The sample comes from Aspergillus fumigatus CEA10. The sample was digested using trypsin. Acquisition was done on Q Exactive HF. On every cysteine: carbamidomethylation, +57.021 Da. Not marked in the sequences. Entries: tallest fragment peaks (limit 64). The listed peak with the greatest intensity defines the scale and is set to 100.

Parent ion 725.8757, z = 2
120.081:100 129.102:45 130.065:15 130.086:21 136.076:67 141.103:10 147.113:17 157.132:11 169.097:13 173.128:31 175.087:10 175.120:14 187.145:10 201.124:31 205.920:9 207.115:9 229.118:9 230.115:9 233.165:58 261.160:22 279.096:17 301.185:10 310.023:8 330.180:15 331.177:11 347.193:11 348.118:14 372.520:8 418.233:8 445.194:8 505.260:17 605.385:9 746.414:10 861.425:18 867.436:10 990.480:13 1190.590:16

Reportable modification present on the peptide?
None to report.

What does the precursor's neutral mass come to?
It comes to 1449.737 Da, via (m/z − 1.00728) × 2.

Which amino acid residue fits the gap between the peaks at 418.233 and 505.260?
The gap amounts to 87.027; the matching residue is serine (S) at residue mass 87.032.

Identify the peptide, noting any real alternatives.
IFSIEDLQSAAEK
Confidence: 0.99

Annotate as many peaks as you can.
120.081 is Imm-F | 129.102 is y1-H2O | 130.086 is y1-NH3 | 147.113 is y1 | 173.128 is int. SI-CO | 201.124 is int. SI | 229.118 is int. DL | 230.115 is int. SAA | 233.165 is a2 | 261.160 is b2 | 330.180 is b3-H2O | 347.193 is y3 | 418.233 is y4 | 445.194 is int. SIED | 505.260 is y5 | 746.414 is y7 | 861.425 is y8 | 990.480 is y9 | 1190.590 is y11

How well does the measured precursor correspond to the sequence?
From the calculated m/z, 725.8748, an error of +1.2 ppm follows.

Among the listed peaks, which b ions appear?
b2.

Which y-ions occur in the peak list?
y1, y3, y4, y5, y7, y8, y9 and y11.